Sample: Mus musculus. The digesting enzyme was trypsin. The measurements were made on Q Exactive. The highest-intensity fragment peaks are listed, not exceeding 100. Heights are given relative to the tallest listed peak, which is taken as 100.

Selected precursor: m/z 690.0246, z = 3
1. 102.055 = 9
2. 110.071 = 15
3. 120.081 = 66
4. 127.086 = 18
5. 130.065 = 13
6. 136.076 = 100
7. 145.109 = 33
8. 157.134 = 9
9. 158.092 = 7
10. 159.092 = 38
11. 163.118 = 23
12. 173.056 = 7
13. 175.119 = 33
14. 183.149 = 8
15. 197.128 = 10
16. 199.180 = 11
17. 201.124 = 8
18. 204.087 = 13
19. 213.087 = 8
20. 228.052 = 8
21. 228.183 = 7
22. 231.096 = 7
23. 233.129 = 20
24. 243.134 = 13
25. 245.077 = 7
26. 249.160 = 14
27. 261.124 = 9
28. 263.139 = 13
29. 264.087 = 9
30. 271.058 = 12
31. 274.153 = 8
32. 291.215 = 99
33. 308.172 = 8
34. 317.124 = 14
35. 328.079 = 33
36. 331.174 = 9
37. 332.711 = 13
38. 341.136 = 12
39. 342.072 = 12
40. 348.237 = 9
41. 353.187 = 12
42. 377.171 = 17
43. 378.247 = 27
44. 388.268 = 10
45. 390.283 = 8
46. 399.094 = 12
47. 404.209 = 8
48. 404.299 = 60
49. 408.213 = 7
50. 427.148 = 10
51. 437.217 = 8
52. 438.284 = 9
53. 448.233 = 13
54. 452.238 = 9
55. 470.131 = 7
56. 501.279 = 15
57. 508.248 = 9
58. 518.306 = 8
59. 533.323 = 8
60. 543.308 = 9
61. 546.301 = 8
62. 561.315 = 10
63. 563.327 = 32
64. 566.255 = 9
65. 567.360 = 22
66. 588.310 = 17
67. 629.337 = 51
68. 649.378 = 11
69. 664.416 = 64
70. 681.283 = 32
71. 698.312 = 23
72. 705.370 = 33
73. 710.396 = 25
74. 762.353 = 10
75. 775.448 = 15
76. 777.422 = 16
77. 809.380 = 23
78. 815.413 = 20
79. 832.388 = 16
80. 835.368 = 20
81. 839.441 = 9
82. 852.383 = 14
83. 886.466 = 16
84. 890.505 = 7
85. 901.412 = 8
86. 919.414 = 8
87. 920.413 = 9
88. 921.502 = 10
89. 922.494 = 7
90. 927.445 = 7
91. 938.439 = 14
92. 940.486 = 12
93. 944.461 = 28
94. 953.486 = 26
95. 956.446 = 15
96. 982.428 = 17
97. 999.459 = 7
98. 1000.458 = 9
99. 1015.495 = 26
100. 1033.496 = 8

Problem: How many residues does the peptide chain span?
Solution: 15 residues.

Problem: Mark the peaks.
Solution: y1 291.215, y2 378.247, y4 563.327, y5 710.396, y6 839.441, y7 940.486, b1 274.153, b3 501.279, b4 629.337, b5 815.413, b6 944.461, b7 1015.495, y4-NH3 546.301, imm E 102.055, imm F 120.081, imm W 159.092, cleaved tag 145.109

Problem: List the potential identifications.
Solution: (+144.10)-ELNQWEALTEFGQSK(+144.10) - 0.99

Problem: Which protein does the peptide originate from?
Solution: Transformation/transcription domain-associated protein (Trrap, Q80YV3), residues 1529 to 1543.